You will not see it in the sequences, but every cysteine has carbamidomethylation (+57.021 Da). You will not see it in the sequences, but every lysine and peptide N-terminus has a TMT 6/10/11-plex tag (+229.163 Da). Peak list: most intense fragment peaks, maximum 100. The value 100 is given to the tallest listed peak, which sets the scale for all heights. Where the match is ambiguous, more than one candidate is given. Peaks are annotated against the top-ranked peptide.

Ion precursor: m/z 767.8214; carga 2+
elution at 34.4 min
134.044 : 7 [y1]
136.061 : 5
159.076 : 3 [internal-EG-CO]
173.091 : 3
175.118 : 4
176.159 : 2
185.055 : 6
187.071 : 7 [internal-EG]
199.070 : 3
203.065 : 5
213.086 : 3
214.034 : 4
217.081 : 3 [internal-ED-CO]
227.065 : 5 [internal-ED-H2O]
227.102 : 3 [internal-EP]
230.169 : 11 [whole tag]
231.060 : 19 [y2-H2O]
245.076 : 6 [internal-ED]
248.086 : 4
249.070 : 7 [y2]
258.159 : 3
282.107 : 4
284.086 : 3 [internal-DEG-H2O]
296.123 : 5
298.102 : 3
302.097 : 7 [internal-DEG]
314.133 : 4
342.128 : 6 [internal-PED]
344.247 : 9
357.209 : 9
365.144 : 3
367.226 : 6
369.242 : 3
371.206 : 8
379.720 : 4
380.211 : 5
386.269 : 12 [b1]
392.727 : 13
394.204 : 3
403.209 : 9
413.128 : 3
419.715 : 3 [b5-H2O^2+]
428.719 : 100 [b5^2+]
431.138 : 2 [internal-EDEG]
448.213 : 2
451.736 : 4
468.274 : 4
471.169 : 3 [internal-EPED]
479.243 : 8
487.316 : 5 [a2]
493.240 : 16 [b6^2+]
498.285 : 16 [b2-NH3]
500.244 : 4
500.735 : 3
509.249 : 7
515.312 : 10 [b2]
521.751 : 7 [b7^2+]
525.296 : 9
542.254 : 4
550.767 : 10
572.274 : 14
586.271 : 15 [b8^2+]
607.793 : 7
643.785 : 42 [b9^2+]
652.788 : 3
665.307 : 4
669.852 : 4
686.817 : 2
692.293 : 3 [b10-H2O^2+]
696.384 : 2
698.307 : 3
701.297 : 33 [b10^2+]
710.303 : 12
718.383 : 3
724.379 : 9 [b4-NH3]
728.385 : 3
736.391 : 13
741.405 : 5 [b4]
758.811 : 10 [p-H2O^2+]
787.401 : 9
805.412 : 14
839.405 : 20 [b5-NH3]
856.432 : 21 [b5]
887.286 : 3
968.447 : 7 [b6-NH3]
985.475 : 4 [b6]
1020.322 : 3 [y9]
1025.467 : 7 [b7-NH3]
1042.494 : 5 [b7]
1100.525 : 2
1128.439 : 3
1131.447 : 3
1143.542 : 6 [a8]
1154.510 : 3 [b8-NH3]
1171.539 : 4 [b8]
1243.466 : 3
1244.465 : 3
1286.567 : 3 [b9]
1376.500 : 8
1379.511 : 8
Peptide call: REPEDEGEDDD
Conf.: 0.99
Precursor error: +0.8 ppm
Bonds covered: 9 of 10
Taxon: Homo sapiens
Order not fixed by the main ion series: P3-E4

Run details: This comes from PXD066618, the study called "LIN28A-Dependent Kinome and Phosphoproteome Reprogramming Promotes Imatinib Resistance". Species of origin: Homo sapiens. The study compares the proteome and phosphoproteome of the K562 chronic myeloid leukemia cell line with an imatinib-resistant derivative (ImR), cultured with or without imatinib, to find mediators of tyrosine kinase inhibitor resistance. Further TMT plexes compare ImR cells with LIN28A shRNA knockdown against scrambled control, and K562 cells overexpressing LIN28A against empty vector. Each run is a high-pH fraction of one multiplexed TMT-11plex pool, so conditions are mixed within each run. Conditions of this sample: material: cells; medium: IMDM with GlutaMAX and 10% fetal bovine serum; extract: pSer/pThr phosphopeptides (Ti4+-IMAC). Proteolytic enzyme: trypsin. Fragment spectra were generated by HCD and measured on Q Exactive Plus.